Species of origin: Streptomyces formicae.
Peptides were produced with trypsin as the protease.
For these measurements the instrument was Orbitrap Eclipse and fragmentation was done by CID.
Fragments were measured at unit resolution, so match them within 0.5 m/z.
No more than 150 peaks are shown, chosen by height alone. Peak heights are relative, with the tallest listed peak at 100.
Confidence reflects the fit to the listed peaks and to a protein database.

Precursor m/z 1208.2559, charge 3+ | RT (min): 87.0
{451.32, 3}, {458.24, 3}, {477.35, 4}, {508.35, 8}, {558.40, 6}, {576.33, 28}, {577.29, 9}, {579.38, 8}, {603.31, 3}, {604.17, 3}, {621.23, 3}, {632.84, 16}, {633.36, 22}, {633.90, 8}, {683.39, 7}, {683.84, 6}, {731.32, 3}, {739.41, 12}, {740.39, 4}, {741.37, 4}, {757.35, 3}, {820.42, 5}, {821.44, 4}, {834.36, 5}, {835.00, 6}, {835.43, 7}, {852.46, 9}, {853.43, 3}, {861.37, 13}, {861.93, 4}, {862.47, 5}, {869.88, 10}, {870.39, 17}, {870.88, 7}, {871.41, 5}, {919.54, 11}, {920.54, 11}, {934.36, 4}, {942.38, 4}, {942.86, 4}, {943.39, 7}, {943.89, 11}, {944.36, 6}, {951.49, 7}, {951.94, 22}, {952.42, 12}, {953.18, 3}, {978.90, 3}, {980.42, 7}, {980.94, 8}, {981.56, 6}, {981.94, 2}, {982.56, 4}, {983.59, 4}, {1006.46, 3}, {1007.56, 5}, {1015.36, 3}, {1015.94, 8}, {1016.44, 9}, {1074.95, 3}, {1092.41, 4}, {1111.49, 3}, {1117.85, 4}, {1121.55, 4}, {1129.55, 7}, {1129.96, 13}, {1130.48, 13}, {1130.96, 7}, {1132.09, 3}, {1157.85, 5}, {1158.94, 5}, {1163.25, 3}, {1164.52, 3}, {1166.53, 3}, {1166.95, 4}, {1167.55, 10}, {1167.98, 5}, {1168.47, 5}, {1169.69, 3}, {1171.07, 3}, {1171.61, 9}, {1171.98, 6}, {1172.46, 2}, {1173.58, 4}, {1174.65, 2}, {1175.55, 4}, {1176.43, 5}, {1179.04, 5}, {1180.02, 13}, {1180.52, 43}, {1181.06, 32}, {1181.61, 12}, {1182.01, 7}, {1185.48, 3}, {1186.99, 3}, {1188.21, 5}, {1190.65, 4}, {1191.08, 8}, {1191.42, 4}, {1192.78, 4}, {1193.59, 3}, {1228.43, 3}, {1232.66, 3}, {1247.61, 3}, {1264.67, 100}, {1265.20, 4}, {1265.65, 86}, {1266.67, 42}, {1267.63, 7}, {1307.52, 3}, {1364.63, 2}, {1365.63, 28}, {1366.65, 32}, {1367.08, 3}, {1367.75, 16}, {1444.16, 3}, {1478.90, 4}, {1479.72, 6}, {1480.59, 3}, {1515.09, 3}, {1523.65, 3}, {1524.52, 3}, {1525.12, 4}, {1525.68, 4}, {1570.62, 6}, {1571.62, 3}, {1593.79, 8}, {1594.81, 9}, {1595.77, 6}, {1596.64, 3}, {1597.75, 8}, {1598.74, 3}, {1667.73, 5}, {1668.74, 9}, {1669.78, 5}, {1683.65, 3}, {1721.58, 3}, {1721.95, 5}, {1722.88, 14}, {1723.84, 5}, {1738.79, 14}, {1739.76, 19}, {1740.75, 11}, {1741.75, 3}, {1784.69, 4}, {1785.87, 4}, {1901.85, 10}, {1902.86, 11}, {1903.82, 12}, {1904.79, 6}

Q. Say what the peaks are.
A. 451.32 (y1 +K[TMTpro]) | 508.35 (y2 +G) | 579.38 (y3 +A) | 739.41 (y4 +C[Carbamidomethyl]) | 852.46 (y5 +L) | 1167.55 (y8 +GEE) | 1264.67 (y9 +P) | 632.84 (y9++) | 1365.63 (y10 +T) | 1593.79 (y12 +DL) | 861.37 (y14++ +GA) | 477.35 (b2 +[TMTpro]-AT) | 576.33 (b3 +V) | 820.42 (b5 +PF) | 919.54 (b6 +V) | 1121.55 (b8 +SD) | 1667.73 (b13) | 1738.79 (b14 +A) | 870.39 (b14++) | 1901.85 (b15 +Y) | 951.94 (b15++) | 1015.94 (b17++ +GA) | 1129.96 (b19++ +DL) | 1180.52 (b20++ +T) | 835.43 (y5-NH3) | 1247.61 (y9-NH3) | 577.29 (b3 M+1) | 740.39 (y4 M+1) | 853.43 (y5 M+1) | 1594.81 (y12 M+1) | 1739.76 (b14 M+1) | 1902.86 (b15 M+1)

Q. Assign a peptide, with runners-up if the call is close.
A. [TMTpro]-ATVPFVSDADC[Carbamidomethyl]EAAYGADLTPGEELC[Carbamidomethyl]AGK[TMTpro] 99%